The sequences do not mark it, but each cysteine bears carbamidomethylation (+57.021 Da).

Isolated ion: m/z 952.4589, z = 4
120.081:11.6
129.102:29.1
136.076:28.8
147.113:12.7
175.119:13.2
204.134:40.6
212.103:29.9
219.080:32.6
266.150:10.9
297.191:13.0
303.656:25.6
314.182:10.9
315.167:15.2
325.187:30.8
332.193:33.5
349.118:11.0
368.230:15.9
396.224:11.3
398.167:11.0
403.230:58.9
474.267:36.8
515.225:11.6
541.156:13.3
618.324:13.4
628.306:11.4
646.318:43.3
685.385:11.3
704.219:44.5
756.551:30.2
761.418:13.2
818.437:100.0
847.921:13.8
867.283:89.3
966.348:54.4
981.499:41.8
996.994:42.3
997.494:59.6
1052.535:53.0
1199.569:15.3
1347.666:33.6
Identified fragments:
* 120.081 = immonium F
* 129.102 = y1-H2O
* 136.076 = immonium Y
* 147.113 = y1
* 204.134 = y2
* 212.103 = internal-PGG
* 219.080 = internal-M[Oxidation]A
* 314.182 = y3-H2O
* 315.167 = y3-NH3
* 325.187 = internal-PGGL
* 332.193 = y3
* 349.118 = internal-SNM[Oxidation]
* 368.230 = a5
* 396.224 = b5
* 403.230 = y4
* 474.267 = y5
* 618.324 = a7
* 628.306 = b7-H2O
* 646.318 = b7
* 761.418 = y8
* 818.437 = y9
* 981.499 = y10
* 996.994 = b21(2+)
* 997.494 = b21(2+) iso1
* 1052.535 = y11
* 1199.569 = y12
Matches:
* APGGLSYPAASPTPHAAFLADPVSNM[Oxidation]AM[Oxidation]AYGSSLAAQGK, very likely, 90%
Mods: oxidation on M26 and oxidation on M28
Elemental formula: C167H256N44O54S2
Error: -0.4 ppm
Intensity explained: 68%
Cleavages seen: 13 of 38
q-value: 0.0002
Taxon: Homo sapiens
Precursor neutral mass: 3805.806 Da

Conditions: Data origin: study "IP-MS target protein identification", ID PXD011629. Recorded for this sample: material: SDS-PAGE gel band of immunoprecipitate; treatment: immunoprecipitation with monoclonal antibody; extract: antibody pull-down, in-gel digest. Digestion of the proteins employed trypsin. MS/MS fragmentation: HCD.